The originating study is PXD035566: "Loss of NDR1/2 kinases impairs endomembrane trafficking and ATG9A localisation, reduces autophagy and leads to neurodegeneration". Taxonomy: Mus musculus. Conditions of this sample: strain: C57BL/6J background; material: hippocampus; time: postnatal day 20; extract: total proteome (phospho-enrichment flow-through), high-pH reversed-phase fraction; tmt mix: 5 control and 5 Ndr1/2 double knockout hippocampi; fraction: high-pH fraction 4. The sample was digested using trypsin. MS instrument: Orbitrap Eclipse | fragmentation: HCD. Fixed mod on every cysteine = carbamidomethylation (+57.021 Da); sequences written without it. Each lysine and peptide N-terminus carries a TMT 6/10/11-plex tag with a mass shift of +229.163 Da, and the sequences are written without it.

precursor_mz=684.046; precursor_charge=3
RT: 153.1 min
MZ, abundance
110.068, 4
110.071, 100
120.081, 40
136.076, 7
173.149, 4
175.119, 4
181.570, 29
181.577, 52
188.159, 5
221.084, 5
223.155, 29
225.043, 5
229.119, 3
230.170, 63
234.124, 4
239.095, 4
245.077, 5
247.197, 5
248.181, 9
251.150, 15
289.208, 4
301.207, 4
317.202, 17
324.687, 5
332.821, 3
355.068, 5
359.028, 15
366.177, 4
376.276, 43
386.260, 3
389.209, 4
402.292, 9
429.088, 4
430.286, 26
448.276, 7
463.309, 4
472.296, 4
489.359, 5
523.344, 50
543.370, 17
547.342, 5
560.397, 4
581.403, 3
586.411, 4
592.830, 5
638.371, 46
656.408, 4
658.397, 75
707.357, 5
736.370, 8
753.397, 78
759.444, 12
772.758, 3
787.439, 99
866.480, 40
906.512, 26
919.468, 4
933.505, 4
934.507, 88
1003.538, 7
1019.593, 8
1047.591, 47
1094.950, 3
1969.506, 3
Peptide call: SIIDEFLHIN[+0.9840]DFK
Match probability: 99%
Calculated monoisotopic mass: 2049.1188 Da; Bond coverage: 12 of 12; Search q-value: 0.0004; Source protein: Eukaryotic translation initiation factor 4 gamma 3 (Eif4g3, Q80XI3); Location: 1222-1234
Peak assignments: y_1 at 376.276 | y_2 at 523.344 | y_3 at 638.371 | y_4 at 753.397 | y_5 at 866.480 | y_6 at 1003.538 | b_1 at 317.202 | b_2 at 430.286 | b_3 at 543.370 | b_4 at 658.397 | b_5 at 787.439 | b_6 at 934.507 | b_7 at 1047.591 | b_8 2+ at 592.830 | y_4-NH3 at 736.370 | a_1 at 289.208 | a_2 at 402.292 | a_5 at 759.444 | a_6 at 906.512 | a_7 at 1019.593 | int LH-CO at 223.155 | int ID at 229.119 | int DE at 245.077 | int LH at 251.150 | int HIN[+0.9840] at 366.177 | imm(H) at 110.071 | imm(F) at 120.081 | whole tag at 230.170